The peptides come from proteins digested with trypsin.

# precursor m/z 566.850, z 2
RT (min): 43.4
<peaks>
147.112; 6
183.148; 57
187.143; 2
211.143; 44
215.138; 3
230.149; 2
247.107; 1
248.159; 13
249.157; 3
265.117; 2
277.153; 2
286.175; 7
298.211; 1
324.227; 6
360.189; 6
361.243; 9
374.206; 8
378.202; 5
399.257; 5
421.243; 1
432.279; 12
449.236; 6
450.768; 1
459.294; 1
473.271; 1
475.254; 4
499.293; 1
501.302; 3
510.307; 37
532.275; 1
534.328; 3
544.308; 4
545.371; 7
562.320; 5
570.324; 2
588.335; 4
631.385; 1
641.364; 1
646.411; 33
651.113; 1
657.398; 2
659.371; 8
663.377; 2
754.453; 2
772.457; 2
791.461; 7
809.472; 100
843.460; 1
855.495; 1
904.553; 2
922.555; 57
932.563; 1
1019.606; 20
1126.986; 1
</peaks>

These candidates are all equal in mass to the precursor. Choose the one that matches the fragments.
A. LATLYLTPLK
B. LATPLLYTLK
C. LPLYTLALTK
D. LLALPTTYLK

The answer is LPLYTLALTK, option C.

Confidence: near certain
Ion assignments:
147.112,y1
183.148,a2
187.143,internal TL-28
211.143,b2
215.138,internal TL
230.149,y2-18
247.107,internal YT-18
248.159,y2
249.157,internal LY-28
265.117,internal YT
277.153,internal LY
286.175,internal TLA
298.211,internal LAL
324.227,b3
360.189,internal LYT-18
361.243,y3
374.206,internal PLY
378.202,internal LYT
399.257,internal TLAL
432.279,y4
449.236,internal YTLA
475.254,internal PLYT
501.302,y9-18^2
510.307,y9^2
570.324,b5-18
588.335,b5
646.411,y6
659.371,internal PLYTLA
754.453,b7-18
772.457,b7
791.461,y7-18
809.472,y7
904.553,y8-18
922.555,y8
1019.606,y9